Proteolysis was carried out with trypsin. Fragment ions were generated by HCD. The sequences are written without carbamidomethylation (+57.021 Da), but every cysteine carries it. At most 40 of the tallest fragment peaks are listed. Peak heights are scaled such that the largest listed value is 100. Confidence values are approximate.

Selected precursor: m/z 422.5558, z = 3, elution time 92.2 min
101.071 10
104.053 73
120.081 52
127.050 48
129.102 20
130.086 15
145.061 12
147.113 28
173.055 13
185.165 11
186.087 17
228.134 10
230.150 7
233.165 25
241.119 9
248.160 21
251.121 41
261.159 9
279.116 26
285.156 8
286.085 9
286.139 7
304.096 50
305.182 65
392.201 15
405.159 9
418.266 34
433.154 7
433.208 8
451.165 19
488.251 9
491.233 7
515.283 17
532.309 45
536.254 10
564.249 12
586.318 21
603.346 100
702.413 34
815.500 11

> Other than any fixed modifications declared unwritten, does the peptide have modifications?
No reportable modification.

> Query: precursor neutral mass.
1264.646 Da, i.e. (m/z − 1.00728) × 3.

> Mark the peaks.
147.113 y1, 248.160 y2, 305.182 y3, 418.266 y4, 532.309 y5, 603.346 y6, 702.413 y7, 815.500 y8, 173.055 b2, 304.096 b3, 451.165 b4, 564.249 b5, 129.102 y1-18, 130.086 y1-17, 230.150 y2-18, 515.283 y5-17, 586.318 y6-17, 286.085 b3-18, 433.154 b4-18, 145.061 a2, 536.254 a5, 186.087 int. AN, 228.134 int. NL, 233.165 int. FL-28, 251.121 int. MF-28, 261.159 int. FL, 279.116 int. MF, 285.156 int. VAN, 392.201 int. MFL, 104.053 M immonium, 120.081 F immonium

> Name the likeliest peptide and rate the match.
GDMFLVANLGTK (99%)

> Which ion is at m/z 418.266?
The identity of the m/z 418.266 peak is y4: the last 4 residues (LGTK), charge 1+.

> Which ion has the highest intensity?
At m/z 603.346: y6, corresponding to the last 6 residues (ANLGTK), charge 1+.

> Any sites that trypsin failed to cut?
No.